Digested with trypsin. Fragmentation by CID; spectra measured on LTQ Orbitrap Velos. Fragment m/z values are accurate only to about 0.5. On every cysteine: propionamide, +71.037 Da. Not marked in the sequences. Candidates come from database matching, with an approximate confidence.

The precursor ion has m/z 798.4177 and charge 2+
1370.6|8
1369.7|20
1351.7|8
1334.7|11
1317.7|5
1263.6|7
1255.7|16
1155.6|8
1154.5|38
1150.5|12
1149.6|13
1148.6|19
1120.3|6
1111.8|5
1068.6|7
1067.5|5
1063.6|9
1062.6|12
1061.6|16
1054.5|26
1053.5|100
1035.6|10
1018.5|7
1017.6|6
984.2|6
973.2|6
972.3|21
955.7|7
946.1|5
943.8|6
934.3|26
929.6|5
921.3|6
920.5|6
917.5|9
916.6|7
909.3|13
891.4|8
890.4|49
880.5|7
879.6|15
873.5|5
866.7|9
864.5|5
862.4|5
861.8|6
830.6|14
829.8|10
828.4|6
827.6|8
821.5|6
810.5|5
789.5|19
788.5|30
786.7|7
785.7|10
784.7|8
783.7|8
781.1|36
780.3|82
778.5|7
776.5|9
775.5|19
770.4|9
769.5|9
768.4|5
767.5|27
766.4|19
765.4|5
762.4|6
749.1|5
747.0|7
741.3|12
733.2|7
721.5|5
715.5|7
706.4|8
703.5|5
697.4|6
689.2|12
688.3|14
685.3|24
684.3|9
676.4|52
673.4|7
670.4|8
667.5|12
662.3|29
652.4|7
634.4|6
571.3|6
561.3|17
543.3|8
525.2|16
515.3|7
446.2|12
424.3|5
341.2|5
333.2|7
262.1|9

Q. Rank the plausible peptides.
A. {"LINTTYDLTDLASR": 0.99}

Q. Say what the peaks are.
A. 262.1 -> y2 | 333.2 -> y3 | 341.2 -> b3 | 424.3 -> b4-H2O | 446.2 -> y4 | 515.3 -> a5 | 525.2 -> b5-H2O | 561.3 -> y5 | 662.3 -> y6 | 676.4 -> y12-H2O^2 | 685.3 -> y12^2 | 688.3 -> b6-H2O | 706.4 -> b6 | 775.5 -> y7 | 776.5 -> y7+i | 821.5 -> b7 | 873.5 -> y8-NH3 | 890.4 -> y8 | 891.4 -> y8+i | 916.6 -> b8-H2O | 917.5 -> b8-NH3 | 1017.6 -> b9-H2O | 1018.5 -> b9-NH3 | 1035.6 -> b9 | 1053.5 -> y9 | 1054.5 -> y9+i | 1154.5 -> y10 | 1155.6 -> y10+i | 1255.7 -> y11 | 1263.6 -> b11 | 1317.7 -> b12-NH3 | 1334.7 -> b12 | 1351.7 -> y12-H2O | 1369.7 -> y12 | 1370.6 -> y12+i

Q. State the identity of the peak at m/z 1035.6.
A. For m/z 1035.6, the assignment is b9: the first 9 residues (LINTTYDLT), charge 1+.

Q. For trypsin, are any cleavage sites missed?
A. Zero.

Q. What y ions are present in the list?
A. y2, y3, y4, y5, y6, y7, y8, y9, y10, y11 and y12.

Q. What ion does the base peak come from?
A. mz=1053.5; ion=y9; description=the last 9 residues (YDLTDLASR), charge 1+